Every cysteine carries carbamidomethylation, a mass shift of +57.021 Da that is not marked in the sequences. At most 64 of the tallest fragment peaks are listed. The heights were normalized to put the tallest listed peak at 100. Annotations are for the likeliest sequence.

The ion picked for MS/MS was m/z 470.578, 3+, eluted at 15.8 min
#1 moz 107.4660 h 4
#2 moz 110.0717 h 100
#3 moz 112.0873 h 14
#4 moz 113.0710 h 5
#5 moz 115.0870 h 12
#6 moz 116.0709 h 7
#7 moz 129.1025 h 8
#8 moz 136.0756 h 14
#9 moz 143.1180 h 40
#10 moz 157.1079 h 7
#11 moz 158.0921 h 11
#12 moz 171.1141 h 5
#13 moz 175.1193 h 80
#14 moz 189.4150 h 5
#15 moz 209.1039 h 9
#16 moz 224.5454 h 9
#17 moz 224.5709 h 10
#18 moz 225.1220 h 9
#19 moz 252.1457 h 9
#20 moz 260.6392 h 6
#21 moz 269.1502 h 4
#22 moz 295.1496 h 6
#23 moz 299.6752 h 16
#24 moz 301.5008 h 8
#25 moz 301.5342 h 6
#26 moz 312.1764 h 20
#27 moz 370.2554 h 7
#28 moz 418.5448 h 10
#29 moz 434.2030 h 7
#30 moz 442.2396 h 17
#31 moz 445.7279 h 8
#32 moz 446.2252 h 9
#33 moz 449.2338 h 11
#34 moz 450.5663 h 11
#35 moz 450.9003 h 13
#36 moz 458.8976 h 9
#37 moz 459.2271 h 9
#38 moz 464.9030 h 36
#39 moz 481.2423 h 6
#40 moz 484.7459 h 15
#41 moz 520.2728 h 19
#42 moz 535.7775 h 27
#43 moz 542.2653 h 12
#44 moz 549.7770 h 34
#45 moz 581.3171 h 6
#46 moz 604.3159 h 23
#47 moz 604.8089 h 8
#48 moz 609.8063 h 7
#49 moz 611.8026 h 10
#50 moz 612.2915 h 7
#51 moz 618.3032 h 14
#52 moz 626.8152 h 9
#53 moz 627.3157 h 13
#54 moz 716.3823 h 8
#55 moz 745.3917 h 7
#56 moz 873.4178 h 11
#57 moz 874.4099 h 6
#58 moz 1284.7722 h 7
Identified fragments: 175.12 y1 +R, 312.18 y2 +H, 449.23 y3 +H, 225.12 y3^2, 520.27 y4 +A, 260.64 y4^2, 484.75 y7^2 +RYE, 542.27 y8^2 +D, 171.11 b2 +GL, 442.24 b4 +RD, 299.68 b5^2 +R, 445.73 b7^2 +YE, 481.24 b8^2 +A, 549.78 b9^2 +H, 618.30 b10^2 +H, 157.11 y1-18, 158.09 y1-17, 295.15 y2-17, 611.80 y9-17^2, 581.32 b5-17, 873.42 b7-17, 143.12 a2, 464.90 parent-17^3, 209.10 internal-AH, 110.07 Imm-H, 112.09 Imm-R-17, 136.08 Imm-Y, 446.23 b7^2 M+1
Best match: GLRDRYEAHHR (secure)
Mods: none
Formula: C59H92N24O17
Explained intensity: 66%
Bonds covered: 8 of 10
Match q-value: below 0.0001
Organism: Streptomyces peucetius
Precursor neutral mass: 1408.712 Da

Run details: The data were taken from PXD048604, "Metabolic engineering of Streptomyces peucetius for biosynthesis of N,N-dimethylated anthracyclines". Sampled organism(s): Streptomyces peucetius subsp. caesius. The proteins had been digested by trypsin. Acquired on Q Exactive HF with HCD.